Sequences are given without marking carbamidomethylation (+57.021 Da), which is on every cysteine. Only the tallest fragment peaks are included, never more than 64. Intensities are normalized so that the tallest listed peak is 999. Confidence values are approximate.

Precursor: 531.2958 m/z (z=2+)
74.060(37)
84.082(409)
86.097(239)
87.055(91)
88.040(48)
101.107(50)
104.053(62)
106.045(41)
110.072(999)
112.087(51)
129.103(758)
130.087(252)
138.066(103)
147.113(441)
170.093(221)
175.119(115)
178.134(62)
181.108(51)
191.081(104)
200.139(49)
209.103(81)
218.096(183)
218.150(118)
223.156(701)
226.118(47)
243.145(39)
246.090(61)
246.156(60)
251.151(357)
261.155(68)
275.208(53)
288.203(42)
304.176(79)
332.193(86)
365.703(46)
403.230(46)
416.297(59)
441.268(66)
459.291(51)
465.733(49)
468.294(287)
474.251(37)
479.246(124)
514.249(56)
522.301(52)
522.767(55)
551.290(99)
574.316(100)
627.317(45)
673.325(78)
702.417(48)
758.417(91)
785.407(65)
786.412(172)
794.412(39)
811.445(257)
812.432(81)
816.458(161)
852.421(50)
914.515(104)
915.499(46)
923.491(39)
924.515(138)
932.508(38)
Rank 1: HIALGTHANK [high]
Precursor error: -0.7 ppm
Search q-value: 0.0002
Protein's organism: Streptomyces rimosus
Order taken from the database: A3-L4, G5-H7
Annotation: [(74.060, "Imm-T"), (84.082, "Imm-K-17"), (86.097, "Imm-L/I"), (87.055, "Imm-N"), (101.107, "Imm-K"), (110.072, "Imm-H"), (129.103, "y1-18"), (130.087, "y1-17"), (147.113, "y1"), (181.108, "internal HA-28"), (209.103, "internal HA"), (223.156, "a2"), (243.145, "y2-18"), (251.151, "b2"), (261.155, "y2"), (304.176, "b3-18"), (332.193, "y3"), (365.703, "b7(2+)"), (522.301, "prec-18(2+)"), (627.317, "y6"), (794.412, "y8-17"), (811.445, "y8"), (924.515, "y9")]

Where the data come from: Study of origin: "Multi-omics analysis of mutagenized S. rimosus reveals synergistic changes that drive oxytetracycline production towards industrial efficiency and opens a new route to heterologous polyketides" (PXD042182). The origin of the sample is Streptomyces rimosus subsp. rimosus. Sample details: material: cells. Protease: trypsin. Instrument | Q Exactive HF. The software merged each recognised isotope cluster into one peak at charge 1.